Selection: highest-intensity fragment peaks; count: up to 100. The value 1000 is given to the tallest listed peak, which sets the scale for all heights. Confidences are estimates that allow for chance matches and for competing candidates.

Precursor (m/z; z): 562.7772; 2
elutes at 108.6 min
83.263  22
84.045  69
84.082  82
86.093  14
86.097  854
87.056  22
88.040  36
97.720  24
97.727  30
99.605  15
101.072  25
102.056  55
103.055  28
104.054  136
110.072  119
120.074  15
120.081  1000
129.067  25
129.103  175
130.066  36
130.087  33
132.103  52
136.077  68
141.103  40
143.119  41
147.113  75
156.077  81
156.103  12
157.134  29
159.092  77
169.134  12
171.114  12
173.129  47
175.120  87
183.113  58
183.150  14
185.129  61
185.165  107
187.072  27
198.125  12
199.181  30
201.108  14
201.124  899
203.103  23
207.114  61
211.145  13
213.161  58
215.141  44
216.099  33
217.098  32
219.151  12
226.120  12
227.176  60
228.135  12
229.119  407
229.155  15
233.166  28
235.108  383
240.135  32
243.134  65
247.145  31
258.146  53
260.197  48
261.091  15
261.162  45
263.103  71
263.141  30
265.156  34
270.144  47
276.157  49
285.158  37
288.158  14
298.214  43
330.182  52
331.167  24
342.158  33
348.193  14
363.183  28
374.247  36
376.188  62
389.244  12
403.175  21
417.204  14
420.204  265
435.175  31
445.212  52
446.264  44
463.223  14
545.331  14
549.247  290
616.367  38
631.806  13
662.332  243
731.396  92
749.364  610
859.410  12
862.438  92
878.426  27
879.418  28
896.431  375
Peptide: DLFSLEGGMR (99%)
PTMs: none
Monoisotopic mass: 1123.5332 Da
Measured neutral mass: 1123.540 Da
Order not shown by the fragments: D1-L2, G8-M9
Peak annotations: {"y1 +R": 175.12, "y3 +GM": 363.18, "y4 +G": 420.20, "y5 +E": 549.25, "y6 +L": 662.33, "y7 +S": 749.36, "y8 +F": 896.43, "b2 +DL": 229.12, "b3 +F": 376.19, "b4 +S": 463.22, "y4-17": 403.18, "y8-18": 878.43, "b4-18": 445.21, "a1": 88.04, "a2": 201.12, "a3": 348.19, "internal-EG": 187.07, "internal-FS-28": 207.11, "internal-LE-28": 215.14, "internal-FS-18": 217.10, "internal-LF-28": 233.17, "internal-FS": 235.11, "internal-LE": 243.13, "internal-LF": 261.16, "imm(E-18)": 84.05, "imm(L/I)": 86.10, "imm(E)": 102.06, "imm(M)": 104.05, "imm(F)": 120.08}

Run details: Sample origin: Nematostella vectensis. The digesting enzyme was trypsin. The measurements used Q Exactive as the mass spectrometer and HCD for fragmentation.